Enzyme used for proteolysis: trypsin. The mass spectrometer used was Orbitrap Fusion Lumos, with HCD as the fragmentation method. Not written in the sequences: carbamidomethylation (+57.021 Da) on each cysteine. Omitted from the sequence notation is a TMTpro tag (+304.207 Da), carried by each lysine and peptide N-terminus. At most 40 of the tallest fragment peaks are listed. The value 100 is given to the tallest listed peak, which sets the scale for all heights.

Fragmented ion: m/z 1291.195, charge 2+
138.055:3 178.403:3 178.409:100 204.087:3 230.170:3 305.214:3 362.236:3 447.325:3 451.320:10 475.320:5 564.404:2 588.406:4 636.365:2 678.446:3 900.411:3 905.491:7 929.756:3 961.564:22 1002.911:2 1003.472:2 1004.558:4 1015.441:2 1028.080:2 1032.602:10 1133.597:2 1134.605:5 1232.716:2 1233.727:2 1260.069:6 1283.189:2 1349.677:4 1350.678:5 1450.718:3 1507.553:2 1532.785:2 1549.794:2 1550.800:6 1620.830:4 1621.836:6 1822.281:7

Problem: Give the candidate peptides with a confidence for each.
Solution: GILSDDVETDTVAPGENLK
Assignment confidence: confident, 99%
Not ruled out: none close

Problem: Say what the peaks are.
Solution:
* 305.214 = whole tag
* 362.236 = b1
* 447.325 = a2
* 451.320 = y1
* 475.320 = b2
* 564.404 = y2
* 588.406 = b3
* 678.446 = y3
* 905.491 = b6
* 961.564 = y6
* 1004.558 = b7
* 1032.602 = y7
* 1133.597 = b8
* 1232.716 = y9
* 1233.727 = y9 isotope
* 1349.677 = b10
* 1350.678 = b10 isotope
* 1450.718 = b11
* 1549.794 = b12
* 1620.830 = b13
* 1621.836 = b13 isotope